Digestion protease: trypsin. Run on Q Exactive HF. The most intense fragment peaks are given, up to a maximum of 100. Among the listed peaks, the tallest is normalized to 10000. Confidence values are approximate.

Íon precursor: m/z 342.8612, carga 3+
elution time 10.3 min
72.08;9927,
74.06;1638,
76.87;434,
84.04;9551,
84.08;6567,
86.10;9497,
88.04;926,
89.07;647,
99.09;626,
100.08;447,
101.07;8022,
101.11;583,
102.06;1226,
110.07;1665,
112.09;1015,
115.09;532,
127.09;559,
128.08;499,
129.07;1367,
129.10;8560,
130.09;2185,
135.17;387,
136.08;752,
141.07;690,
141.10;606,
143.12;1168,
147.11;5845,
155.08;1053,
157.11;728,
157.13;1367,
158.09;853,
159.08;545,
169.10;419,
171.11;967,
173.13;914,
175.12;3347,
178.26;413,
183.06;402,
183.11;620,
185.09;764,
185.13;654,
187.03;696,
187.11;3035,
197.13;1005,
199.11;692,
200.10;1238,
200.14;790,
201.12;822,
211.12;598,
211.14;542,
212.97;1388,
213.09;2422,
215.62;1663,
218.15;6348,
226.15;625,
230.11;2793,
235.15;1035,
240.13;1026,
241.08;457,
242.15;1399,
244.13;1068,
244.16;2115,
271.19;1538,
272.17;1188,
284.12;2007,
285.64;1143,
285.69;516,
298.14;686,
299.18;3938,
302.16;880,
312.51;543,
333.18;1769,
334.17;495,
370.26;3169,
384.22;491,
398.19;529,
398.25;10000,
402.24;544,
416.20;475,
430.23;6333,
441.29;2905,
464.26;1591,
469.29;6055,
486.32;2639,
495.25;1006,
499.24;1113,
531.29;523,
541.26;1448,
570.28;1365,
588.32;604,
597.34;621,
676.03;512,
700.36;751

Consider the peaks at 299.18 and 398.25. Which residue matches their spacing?
Subtraction gives 99.07, which matches the residue mass of valine (V) (99.07).

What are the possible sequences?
{"RAAVAQPDAK": "99%"}

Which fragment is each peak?
Imm-V = 72.08; y1^2+ = 74.06; Imm-Q-NH3 = 84.04; Imm-K-NH3 = 84.08; Imm-D = 88.04; Imm-Q = 101.07; Imm-K = 101.11; Imm-R-NH3 = 112.09; y1-H2O = 129.10; y1-NH3 = 130.09; y1 = 147.11; y2-H2O = 200.14; y2-NH3 = 201.12; b2-NH3 = 211.12; y4^2+ = 215.62; y2 = 218.15; b5^2+ = 235.15; a3 = 271.19; int. PDA = 284.12; b3 = 299.18; y3 = 333.18; a4 = 370.26; b4 = 398.25; y4 = 430.23; a5 = 441.29; b5 = 469.29; y5-NH3 = 541.26; b6 = 597.34

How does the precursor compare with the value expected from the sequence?
The calculated m/z equals 342.8612; accordingly, the error equals 0.0 ppm.

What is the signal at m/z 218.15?
The m/z 218.15 peak is y2, meaning the last 2 residues (AK), charge 1+.

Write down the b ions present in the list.
b3, b4, b5 and b6.

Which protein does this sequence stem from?
Staphylococcal nuclease domain-containing protein 1 (SND1, Q863B3), residues 62 to 71.